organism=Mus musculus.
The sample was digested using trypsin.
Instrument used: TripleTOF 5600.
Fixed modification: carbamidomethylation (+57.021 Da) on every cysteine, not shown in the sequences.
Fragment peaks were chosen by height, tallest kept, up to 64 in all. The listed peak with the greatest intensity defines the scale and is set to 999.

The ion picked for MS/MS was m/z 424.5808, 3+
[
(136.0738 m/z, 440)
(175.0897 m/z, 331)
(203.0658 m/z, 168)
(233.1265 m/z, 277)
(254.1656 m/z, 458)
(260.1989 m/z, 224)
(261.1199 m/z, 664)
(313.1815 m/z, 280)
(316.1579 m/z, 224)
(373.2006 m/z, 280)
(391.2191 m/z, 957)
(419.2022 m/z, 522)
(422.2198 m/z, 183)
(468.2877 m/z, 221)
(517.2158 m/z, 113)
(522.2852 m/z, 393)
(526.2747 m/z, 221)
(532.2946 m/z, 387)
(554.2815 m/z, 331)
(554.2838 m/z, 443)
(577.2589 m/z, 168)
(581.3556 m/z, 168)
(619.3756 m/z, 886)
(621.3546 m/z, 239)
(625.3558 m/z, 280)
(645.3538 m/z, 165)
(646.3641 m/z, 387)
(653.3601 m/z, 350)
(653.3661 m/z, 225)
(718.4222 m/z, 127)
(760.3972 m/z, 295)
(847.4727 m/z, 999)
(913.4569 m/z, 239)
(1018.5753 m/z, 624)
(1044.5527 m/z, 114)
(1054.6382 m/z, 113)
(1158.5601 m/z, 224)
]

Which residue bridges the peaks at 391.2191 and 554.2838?
Here the gap is 163.0647, a match for tyrosine (Y) with its residue mass of 163.0633.

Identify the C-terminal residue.
Lysine (K)

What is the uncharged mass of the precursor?
By the relation M = (m/z − 1.00728) × 3, M is 1270.721 Da.

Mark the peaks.
y2 +LK (260.1989) | y5 +PYV (619.3756) | y8 +HYV (1018.5753) | b2 +RP (254.1656) | b3 +H (391.2191) | b4 +Y (554.2838) | b5 +V (653.3601) | b7 +PY (913.4569) | a5 (625.3558) | immonium Y (136.0738)

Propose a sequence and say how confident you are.
RPHYVPYVLK
Conf.: firm, 99%

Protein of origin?
Hepatic sodium/bile acid cotransporter (Slc10a1, O08705), residues 180 to 189.